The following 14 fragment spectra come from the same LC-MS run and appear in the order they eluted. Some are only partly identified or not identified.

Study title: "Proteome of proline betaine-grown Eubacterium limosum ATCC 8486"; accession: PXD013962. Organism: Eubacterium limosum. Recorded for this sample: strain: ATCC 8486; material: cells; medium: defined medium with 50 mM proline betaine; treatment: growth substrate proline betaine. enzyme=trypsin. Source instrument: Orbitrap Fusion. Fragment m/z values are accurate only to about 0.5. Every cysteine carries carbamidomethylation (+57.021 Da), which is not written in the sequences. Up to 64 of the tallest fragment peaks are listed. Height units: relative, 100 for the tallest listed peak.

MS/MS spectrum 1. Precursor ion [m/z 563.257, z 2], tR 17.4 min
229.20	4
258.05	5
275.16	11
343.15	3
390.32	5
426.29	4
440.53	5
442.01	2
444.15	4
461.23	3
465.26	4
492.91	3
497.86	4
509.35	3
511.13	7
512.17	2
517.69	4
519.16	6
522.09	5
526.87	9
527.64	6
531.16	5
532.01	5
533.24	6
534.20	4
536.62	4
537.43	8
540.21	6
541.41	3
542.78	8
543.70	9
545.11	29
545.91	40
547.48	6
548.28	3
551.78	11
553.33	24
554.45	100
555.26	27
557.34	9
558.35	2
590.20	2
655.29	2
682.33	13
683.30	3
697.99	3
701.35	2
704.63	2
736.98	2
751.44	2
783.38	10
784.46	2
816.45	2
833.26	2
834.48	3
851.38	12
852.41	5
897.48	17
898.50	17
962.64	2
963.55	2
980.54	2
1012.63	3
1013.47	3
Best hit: LN[+0.9840]NTEYDQK, 95%
Annotation:
y2	275.16
y3	390.32
y4	553.33
y5	682.33
y6	783.38
y7	897.48
b2	229.20
b3	343.15
b4	444.15
b7	851.38
b4-H2O	426.29
p-H2O++	554.45
y5 isotope	683.30
y6 isotope	784.46
b7 isotope	852.41

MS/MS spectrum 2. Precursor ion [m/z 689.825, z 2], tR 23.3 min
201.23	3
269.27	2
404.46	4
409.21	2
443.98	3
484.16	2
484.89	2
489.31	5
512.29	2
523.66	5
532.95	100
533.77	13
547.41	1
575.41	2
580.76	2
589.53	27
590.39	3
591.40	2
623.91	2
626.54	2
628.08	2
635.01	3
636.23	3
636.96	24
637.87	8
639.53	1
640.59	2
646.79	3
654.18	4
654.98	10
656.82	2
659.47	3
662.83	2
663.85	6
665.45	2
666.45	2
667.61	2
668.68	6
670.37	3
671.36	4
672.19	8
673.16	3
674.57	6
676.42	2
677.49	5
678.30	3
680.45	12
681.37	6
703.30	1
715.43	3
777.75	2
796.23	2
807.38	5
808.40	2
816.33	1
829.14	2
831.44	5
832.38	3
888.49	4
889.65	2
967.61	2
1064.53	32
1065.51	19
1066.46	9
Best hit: SLLPCHCTSFR at M+1, 99%
Annotation:
y5	670.37
y6	807.38
y7++	484.16
y8	1064.53
y8++	532.95
y9++	589.53
b2	201.23
y10-H2O++	636.96
p-H2O++	680.45
y6 isotope	808.40
y8 isotope	1065.51

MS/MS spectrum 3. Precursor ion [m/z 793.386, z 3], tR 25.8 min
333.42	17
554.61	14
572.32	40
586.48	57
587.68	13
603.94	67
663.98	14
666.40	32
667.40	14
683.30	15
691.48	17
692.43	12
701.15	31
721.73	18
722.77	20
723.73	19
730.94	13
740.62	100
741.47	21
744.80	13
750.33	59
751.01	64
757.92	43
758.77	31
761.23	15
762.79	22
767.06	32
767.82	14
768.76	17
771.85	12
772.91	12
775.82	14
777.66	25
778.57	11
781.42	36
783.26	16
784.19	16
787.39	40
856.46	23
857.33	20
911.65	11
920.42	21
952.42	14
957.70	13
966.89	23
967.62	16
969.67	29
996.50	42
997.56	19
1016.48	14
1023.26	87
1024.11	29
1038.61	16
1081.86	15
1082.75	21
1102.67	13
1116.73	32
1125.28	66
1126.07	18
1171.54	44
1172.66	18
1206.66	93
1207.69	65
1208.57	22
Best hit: KSSHVCFSTHPLSQDGYLWK at M+1, 99%
Annotation:
y5	666.40
y6	781.42
y8	996.50
y10	1206.66
y10++	603.94
y12++	722.77
y15++	920.42
y16++	969.67
y18++	1081.86
y19++	1125.28
b10	1171.54
b10++	586.48
b12++	691.48
b15++	856.46
b18++	1023.26
b9-H2O	1016.48
b17-H2O++	957.70
p-H2O+++	787.39
y5 isotope	667.40
y8 isotope	997.56
b10 isotope	1172.66
y10 isotope	1207.69

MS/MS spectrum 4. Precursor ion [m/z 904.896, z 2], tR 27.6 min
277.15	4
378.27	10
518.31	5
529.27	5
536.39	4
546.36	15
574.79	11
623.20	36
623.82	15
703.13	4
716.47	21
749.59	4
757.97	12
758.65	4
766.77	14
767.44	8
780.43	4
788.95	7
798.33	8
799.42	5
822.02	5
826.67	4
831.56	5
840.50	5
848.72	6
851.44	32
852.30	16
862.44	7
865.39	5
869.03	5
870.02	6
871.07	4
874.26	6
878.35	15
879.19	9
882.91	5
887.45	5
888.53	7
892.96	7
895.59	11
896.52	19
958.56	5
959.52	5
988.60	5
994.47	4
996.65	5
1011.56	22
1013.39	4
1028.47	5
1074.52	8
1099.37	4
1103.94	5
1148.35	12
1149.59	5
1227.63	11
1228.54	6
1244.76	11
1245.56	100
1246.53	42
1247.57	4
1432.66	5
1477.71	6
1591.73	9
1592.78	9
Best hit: LYTWPHCPFCN[+0.9840]NAK, 75%; LYTWPHCPFCNN[+0.9840]AK, 20%
Localization is not certain.
Annotation, taking the likeliest candidate:
y7	851.44
y8	1011.56
y9	1148.35
y9++	574.79
y10	1245.56
y10++	623.20
y11++	716.47
y12++	766.77
b2	277.15
b3	378.27
b6	798.33
b7	958.56
b11	1477.71
b12	1591.73
y8-NH3	994.47
y12-H2O++	757.97
b4-H2O	546.36
b6-H2O	780.43
a4	536.39
b6 isotope	799.42
y7 isotope	852.30
y10 isotope	1246.53
b12 isotope	1592.78

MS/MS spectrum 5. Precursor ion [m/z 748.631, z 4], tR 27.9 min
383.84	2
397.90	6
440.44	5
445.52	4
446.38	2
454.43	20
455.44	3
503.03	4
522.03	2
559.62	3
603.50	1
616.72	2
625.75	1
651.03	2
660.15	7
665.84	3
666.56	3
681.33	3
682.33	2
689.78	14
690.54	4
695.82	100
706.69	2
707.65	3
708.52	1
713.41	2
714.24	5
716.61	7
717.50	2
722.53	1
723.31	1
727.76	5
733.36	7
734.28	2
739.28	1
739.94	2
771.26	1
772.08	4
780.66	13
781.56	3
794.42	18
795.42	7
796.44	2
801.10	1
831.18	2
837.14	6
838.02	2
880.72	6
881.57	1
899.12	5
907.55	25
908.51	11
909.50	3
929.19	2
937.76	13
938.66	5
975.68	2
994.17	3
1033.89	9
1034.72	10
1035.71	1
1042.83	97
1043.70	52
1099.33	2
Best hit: AAHNASEILPLNSIQTGCAPDDKEAVIR at M+1, 85%; anything else, 15%
Annotation:
y16++	880.72
y17++	937.76
y18++	994.17
y19+++	695.82
y20++	1099.33
b7	681.33
b8	794.42
b8++	397.90
b9	907.55
b9++	454.43
y4-H2O	440.44
y19-H2O+++ or y19-NH3+++	689.78
y14++ or b15++	780.66
y19-H2O++ or y19-NH3++	1033.89
y19++ or y9	1042.83
b7 isotope	682.33
b8 isotope	795.42
b9 isotope	908.51

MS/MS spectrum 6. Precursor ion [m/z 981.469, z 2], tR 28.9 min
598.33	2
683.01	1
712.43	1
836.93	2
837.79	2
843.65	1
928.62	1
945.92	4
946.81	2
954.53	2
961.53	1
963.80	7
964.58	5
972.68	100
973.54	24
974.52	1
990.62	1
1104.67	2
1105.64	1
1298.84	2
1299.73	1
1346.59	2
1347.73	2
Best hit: QCFGGLGHNFMNPALAAR at M+1, 90%
Annotation:
y6	598.33
y10	1104.67
b12-NH3	1346.59
y10 isotope	1105.64
b12-NH3 isotope	1347.73

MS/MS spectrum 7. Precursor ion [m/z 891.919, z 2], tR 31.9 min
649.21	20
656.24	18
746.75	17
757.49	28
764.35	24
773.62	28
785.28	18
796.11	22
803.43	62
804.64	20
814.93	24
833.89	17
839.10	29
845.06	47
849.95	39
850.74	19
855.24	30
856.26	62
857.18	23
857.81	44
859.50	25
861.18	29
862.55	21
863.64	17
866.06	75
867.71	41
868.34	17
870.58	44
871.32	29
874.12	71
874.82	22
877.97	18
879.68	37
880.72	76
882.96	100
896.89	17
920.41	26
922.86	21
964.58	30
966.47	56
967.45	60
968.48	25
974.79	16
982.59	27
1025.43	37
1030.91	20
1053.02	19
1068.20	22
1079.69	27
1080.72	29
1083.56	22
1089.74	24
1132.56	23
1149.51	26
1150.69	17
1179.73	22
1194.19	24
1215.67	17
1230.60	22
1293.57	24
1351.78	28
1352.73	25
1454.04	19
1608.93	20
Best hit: MDAISNALYWQGDAAR at M+1, 75%; anything else, 25%
Annotation:
y7	803.43
y8	966.47
y9	1079.69
y12	1351.78
b11	1293.57
y12 isotope	1352.73

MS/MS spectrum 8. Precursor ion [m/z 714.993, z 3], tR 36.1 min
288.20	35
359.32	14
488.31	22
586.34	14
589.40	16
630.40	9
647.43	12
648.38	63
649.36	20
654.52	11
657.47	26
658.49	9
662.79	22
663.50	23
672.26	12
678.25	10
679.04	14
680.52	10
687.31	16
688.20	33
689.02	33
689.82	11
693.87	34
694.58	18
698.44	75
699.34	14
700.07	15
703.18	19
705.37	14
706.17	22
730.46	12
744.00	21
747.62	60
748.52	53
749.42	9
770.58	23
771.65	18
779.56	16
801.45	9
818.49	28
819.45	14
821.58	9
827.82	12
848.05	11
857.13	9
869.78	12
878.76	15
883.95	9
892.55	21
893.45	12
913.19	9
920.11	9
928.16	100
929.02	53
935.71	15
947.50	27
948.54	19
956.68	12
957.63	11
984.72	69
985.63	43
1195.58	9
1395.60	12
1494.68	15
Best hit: VMNVENMETFEAVCEALR at M+1, 90%; VMNVEN[+0.9840]METFEAVCEALR, 5%
A deamidated peptide is hard to tell from a heavier isotope of the unmodified one.
Annotation, taking the likeliest candidate:
y2	288.20
y3	359.32
y4	488.31
y5	648.38
y7	818.49
y16++	956.68
b6	687.31
b12	1395.60
b12++	698.44
b13	1494.68
b14++	827.82
b15++	892.55
b16++	928.16
b17++	984.72
y5-H2O	630.40
y6-NH3	730.46
b10-H2O++ or y10-H2O++	589.40
y11++ or b11++	662.79
y6 or b13++	747.62
y7-NH3 or b7-NH3	801.45
y8 or b8	947.50
b10 or y10	1195.58
y5 isotope	649.36
y7 isotope	819.45

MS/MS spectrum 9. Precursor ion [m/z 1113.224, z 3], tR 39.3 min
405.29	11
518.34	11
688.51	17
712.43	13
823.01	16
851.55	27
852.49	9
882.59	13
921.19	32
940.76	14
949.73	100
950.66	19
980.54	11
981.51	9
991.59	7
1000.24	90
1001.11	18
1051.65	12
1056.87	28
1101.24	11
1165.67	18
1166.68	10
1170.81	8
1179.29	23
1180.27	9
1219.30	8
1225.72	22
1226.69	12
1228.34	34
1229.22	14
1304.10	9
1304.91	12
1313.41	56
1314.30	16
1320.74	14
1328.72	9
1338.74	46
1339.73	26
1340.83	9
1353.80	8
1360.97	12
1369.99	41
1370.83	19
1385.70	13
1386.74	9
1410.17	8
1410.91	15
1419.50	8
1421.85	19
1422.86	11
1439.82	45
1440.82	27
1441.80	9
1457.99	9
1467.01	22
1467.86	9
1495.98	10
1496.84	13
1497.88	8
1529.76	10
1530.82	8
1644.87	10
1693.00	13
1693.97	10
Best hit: AAGAQTVLGLDDLLTGPVDGSGYNAEYGLLGSNK at M+1, 99%
Annotation:
y4	405.29
y5	518.34
y7	688.51
y8	851.55
y9	980.54
y10	1051.65
y11	1165.67
y12	1328.72
y13	1385.70
y15	1529.76
y16	1644.87
y16++	823.01
y18++	921.19
y19++	949.73
y20++	1000.24
y21++	1056.87
y23++	1170.81
y24++	1228.34
y26++	1313.41
y27++	1369.99
y28++	1419.50
b8	712.43
b10	882.59
b13	1225.72
b14	1338.74
b15	1439.82
b16	1496.84
b18	1693.00
b25++	1179.29
b28++	1353.80
b30++	1467.01
y24-H2O++	1219.30
b14-H2O	1320.74
b15-H2O	1421.85
b30-H2O++	1457.99
y8 isotope	852.49
y9 isotope	981.51
y11 isotope	1166.68
b13 isotope	1226.69
b14 isotope	1339.73
y13 isotope	1386.74
b15 isotope	1440.82
b16 isotope	1497.88
y15 isotope	1530.82
b18 isotope	1693.97

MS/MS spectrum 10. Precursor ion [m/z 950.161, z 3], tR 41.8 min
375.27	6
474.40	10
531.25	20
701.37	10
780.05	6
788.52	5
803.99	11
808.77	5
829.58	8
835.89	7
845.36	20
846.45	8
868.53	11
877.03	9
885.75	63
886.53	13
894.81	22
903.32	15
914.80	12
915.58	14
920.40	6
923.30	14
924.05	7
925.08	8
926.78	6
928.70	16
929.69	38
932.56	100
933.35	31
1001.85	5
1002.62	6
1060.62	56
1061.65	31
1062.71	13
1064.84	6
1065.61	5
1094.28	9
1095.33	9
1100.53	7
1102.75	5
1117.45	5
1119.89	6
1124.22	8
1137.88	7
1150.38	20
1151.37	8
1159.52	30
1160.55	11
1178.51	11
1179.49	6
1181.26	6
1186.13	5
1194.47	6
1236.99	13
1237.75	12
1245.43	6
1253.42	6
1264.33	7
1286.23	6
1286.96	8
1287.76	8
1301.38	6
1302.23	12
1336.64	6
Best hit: LLEGFHSIEEVIGYTVPMMGIPISSK at M+1, 60%; anything else, 40%
Annotation:
y5	531.25
y7	701.37
y10	1060.62
y11	1159.52
b15++	845.36
b16++	894.81
b20++	1102.75
b23++	1264.33
y15-H2O++	788.52
y24-H2O++	1302.23
b15-H2O++	835.89
b16-H2O++	885.75
y10 isotope	1061.65
y11 isotope	1160.55

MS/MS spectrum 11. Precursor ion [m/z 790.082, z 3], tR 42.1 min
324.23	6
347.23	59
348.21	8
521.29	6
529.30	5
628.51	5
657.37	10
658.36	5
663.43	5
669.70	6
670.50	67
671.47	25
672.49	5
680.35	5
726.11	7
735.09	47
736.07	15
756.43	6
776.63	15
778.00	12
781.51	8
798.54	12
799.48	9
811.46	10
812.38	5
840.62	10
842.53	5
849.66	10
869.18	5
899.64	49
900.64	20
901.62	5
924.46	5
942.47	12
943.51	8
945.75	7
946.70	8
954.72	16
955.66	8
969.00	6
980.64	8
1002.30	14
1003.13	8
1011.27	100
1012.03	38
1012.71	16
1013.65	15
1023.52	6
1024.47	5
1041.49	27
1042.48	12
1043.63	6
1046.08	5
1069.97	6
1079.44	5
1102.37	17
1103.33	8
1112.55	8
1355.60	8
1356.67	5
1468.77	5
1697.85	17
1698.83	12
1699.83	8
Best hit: QTSSYLMMVADQITQPLISLK at M+1, 99%
Annotation:
y3	347.23
y6	670.50
y7	798.54
y8	899.64
y9	1012.71
y11++	628.51
b6	680.35
b7	811.46
b8	942.47
b9	1041.49
b10	1112.55
b12	1355.60
b13	1468.77
b13++	735.09
b15	1697.85
b15++	849.66
b17++	954.72
b18++	1011.27
y7-NH3	781.51
b6-NH3	663.43
b8-H2O	924.46
b9-H2O	1023.52
b13-H2O++	726.11
b14-H2O++	776.63
b15-H2O++	840.62
b17-H2O++	945.75
b18-H2O++	1002.30
b20-H2O++	1102.37
y6 isotope	671.47
b7 isotope	812.38
y8 isotope	900.64
b8 isotope	943.51
b9 isotope	1042.48
b12 isotope	1356.67
b15 isotope	1698.83

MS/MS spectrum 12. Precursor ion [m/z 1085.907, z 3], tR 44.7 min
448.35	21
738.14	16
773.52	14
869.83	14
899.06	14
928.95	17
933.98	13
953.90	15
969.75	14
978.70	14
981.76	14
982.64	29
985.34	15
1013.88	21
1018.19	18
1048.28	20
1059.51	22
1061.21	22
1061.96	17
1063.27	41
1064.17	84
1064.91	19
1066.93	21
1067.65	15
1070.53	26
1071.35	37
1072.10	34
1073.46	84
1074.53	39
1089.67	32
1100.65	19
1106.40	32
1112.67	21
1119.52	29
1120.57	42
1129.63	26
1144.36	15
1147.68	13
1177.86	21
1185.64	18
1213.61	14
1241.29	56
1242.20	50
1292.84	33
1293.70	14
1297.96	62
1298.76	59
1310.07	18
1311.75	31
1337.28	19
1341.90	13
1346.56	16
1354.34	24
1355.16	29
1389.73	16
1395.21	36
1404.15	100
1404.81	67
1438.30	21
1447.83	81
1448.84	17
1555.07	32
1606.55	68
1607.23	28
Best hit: STLMNIIGALDRPTEGEYYLDQLLVSTIK at M+2, 90%
Annotation:
y4	448.35
y7	773.52
y11	1292.84
y17++	985.34
y19++	1120.57
b18++	981.76
b20++	1119.52
b25++	1404.15
b26-H2O++	1438.30
y18++ or b19++	1063.27
y10-NH3 or b11-NH3	1112.67
y10 or b11	1129.63
y22++ or b22++	1241.29
y23++ or b23++	1297.96
b24++ or y24++	1354.34
y11 isotope	1293.70

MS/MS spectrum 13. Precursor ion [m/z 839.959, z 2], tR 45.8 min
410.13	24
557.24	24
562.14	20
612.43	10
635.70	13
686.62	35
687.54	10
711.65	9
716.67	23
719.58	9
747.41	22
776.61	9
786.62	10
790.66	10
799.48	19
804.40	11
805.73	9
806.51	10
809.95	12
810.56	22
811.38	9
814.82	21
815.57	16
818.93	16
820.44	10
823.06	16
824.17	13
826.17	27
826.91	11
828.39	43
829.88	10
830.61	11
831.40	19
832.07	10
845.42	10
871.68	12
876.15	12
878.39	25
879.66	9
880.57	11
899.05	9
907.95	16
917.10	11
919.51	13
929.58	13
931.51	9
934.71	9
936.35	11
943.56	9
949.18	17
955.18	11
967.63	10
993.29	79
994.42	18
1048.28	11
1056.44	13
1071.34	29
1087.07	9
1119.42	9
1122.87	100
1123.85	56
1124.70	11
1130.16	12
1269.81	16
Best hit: N[+0.9840]MYFPLLIPESLLK, 50%; anything else, 50%
Annotation:
y6	686.62
y7	799.48
y10	1122.87
y11	1269.81
b3	410.13
b4	557.24
b7	880.57
y6 isotope	687.54
y10 isotope	1123.85

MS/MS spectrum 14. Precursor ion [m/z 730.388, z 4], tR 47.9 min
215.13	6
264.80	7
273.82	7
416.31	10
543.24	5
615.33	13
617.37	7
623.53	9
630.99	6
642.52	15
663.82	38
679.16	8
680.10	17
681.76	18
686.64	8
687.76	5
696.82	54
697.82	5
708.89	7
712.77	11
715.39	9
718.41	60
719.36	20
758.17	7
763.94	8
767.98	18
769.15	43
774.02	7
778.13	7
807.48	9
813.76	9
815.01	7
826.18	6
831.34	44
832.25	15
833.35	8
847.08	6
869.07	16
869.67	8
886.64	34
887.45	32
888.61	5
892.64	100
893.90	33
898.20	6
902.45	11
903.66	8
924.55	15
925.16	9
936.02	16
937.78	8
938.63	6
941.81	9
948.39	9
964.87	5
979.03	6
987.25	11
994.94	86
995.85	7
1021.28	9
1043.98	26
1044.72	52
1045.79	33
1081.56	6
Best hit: IEALAGGHGMVNMAIHTVANVITDELLK at M+1, 98%
Annotation:
y5	617.37
y6	718.41
y7++	416.31
y9	1044.72
y17++	941.81
y23+++	807.48
y25+++	869.07
y26+++	892.64
b18++	902.45
b19++	937.78
b20++	994.94
b21++	1043.98
b23+++	767.98
b27+++	924.55
a2	215.13
y7 or y24+++	831.34
y6 isotope	719.36
y9 isotope	1045.79